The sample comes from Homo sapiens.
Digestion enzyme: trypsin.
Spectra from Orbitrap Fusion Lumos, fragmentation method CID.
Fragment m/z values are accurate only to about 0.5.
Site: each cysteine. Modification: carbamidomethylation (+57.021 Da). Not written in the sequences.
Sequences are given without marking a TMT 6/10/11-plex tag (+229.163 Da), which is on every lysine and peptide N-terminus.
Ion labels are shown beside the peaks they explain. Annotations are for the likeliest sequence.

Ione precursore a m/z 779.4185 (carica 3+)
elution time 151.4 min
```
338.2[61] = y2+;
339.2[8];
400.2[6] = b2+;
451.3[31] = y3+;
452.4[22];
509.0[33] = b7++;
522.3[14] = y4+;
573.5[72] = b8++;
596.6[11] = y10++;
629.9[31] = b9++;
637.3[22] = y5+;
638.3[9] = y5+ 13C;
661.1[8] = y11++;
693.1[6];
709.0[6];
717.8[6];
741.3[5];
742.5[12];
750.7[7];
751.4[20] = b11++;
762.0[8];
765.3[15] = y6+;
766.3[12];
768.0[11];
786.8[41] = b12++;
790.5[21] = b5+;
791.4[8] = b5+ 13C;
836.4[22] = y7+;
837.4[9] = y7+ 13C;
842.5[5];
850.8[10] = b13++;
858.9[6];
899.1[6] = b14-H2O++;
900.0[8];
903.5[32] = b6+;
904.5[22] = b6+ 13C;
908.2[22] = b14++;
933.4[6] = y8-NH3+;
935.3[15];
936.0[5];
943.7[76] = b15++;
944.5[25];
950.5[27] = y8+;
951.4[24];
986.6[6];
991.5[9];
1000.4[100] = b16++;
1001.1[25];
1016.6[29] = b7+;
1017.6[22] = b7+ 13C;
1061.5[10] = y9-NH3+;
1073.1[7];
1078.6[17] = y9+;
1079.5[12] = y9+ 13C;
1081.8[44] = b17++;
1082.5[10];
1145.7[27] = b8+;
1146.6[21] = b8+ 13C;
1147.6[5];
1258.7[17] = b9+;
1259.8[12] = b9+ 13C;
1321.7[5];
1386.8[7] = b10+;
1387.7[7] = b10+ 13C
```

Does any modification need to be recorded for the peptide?
No.

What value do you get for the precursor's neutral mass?
2335.234 Da. Working: subtract the proton mass 1.00728 from the m/z, then multiply by 3.

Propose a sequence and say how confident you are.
{"AVFDQIIELQNAQDAIYR": "near certain"}